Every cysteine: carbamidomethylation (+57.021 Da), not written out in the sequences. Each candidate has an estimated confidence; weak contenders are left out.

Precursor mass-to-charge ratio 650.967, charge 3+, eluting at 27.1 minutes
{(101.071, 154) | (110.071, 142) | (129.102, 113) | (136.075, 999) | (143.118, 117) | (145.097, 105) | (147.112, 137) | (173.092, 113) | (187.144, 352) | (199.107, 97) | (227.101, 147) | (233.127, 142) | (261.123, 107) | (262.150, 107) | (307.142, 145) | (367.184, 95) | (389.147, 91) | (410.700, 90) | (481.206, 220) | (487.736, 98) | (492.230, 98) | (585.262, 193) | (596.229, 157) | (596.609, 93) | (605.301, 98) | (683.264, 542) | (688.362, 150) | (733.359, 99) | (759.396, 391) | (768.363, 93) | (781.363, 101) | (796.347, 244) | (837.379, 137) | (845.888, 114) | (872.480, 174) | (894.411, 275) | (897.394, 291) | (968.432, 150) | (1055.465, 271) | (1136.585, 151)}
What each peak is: 147.112 y1, 307.142 y2, 481.206 y4, 596.229 y5, 683.264 y6, 796.347 y7, 897.394 y8, 968.432 y9, 1055.465 y10, 781.363 y14 2+, 845.888 y15 2+, 894.411 y16 2+, 596.609 y16 3+, 261.123 b2, 768.363 b6, 492.230 b8 2+, 129.102 y1-H2O, 837.379 y15-NH3 2+, 233.127 a2, 145.097 internal AT-CO, 173.092 internal AT, 199.107 internal PE-CO, 227.101 internal PE, 605.301 internal PELQH, 733.359 internal PELQHQ, 101.071 imm(Q), 110.071 imm(H), 136.075 imm(Y)
Best match: YPELQHQSATLSDSSCK
Probability correct: 0.99
Mods: only the fixed ones | Theoretical neutral mass: 1949.8789 Da | Cleavages seen: 13 of 16 | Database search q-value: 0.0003 | Source protein: ZP domain-containing protein-like isoform X1 (LOC116301747, A0A6P8IIX6) | Residues: 344-360

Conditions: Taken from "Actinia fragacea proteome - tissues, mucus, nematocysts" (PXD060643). The biological material was derived from Actinia fragacea. Experimental condition: extract: SDT buffer protein extract, trypsin digest. Protein cleavage by trypsin. Recorded on Q Exactive HF.